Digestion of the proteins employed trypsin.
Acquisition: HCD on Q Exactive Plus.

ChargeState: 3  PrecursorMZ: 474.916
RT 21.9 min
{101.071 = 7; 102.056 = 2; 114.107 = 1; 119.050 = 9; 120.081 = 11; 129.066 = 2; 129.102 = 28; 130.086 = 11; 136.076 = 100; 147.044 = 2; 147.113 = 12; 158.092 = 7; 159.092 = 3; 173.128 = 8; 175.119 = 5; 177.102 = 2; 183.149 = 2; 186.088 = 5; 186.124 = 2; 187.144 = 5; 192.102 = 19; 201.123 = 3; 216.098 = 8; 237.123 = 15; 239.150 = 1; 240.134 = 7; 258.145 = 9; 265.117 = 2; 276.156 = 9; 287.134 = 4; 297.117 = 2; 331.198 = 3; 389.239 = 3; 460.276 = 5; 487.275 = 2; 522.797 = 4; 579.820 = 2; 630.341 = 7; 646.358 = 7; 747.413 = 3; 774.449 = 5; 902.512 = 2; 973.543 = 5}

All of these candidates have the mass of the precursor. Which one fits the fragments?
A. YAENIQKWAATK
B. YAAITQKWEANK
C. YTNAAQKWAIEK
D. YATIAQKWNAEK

YTNAAQKWAIEK, listed as C. Compare the matched b and y ions: 2 for A, 2 for B, 13 for C and 3 for D.

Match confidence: firm, 99%
Peak assignments: 136.076 (imm Y) | 129.102 (y1-H2O) | 237.123 (a2) | 147.113 (y1) | 130.086 (y1-NH3) | 258.145 (y2-H2O) | 276.156 (y2) | 216.098 (int. TN) | 158.092 (int. NA-CO) | 101.071 (imm Q) | 630.341 (y11(2+)) | 646.358 (y5) | 186.088 (int. NA) | 460.276 (y4) | 973.543 (y8) | 774.449 (y6) | 522.797 (y9(2+)) | 287.134 (int. TNA) | 389.239 (y3) | 159.092 (imm W) | 265.117 (b2) | 902.512 (y7) | 579.820 (y10(2+)) | 487.275 (y8(2+)) | 102.056 (imm E)